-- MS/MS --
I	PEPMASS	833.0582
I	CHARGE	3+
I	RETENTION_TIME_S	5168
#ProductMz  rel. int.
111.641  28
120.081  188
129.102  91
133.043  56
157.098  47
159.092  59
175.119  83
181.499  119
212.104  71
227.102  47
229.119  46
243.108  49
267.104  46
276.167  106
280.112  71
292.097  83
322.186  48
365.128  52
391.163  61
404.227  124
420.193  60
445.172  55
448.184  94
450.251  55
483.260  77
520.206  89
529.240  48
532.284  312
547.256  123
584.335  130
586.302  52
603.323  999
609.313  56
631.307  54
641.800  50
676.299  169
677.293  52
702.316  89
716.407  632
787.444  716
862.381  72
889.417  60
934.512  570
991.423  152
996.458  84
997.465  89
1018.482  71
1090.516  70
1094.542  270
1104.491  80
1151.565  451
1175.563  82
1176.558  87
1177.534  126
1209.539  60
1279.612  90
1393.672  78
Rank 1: GVSGM(+15.99)VEWELNQGC(+57.02)FAIAQQTR 99%
Mods: oxidation on M5 and carbamidomethylation on C14 | Molecular formula: C106H165N31O35S2 | Monoisotopic mass: 2496.1526 Da | Error: +0.1 ppm | Explained intensity: 77% | Cleavages seen: 17 of 21 | Protein match: Rhoptry neck protein RON3 (RON3, S8EX30) | Protein positions: 242-263 | Organism: Toxoplasma gondii | Order not shown by the fragments: G1-V2, S3-M5, N11-Q12
Identified fragments: 175.119 [y1], 276.167 [y2], 404.227 [y3], 532.284 [y4], 603.323 [y5], 716.407 [y6], 787.444 [y7], 934.512 [y8], 1094.542 [y9], 1151.565 [y10], 1393.672 [y12], 157.098 [b2], 448.184 [b5], 547.256 [b6], 676.299 [b7], 862.381 [b8], 991.423 [b9], 586.302 [y5-NH3], 631.307 [y11-H2O++], 483.260 [b6-CH4SO], 529.240 [b6-H2O], 129.102 [a2], 420.193 [a5], 229.119 [internal VE], 243.108 [internal NQ], 292.097 [internal SGM(+15.99)], 365.128 [internal GC(+57.02)F], 391.163 [internal VSGM(+15.99)], 445.172 [internal EWE], 120.081 [imm F], 133.043 [imm C(cam)], 159.092 [imm W]

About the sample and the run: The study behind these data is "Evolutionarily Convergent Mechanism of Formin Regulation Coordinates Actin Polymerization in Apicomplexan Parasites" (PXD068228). Taxon: Toxoplasma gondii ME49. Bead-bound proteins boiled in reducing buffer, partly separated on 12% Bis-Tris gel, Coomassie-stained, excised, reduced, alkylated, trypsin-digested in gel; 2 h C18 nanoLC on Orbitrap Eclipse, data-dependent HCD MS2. Conditions of this sample: strain: ME49; extract: in-gel tryptic digest. Protease used: trypsin. The mass spectrometer used for acquisition was Orbitrap Eclipse.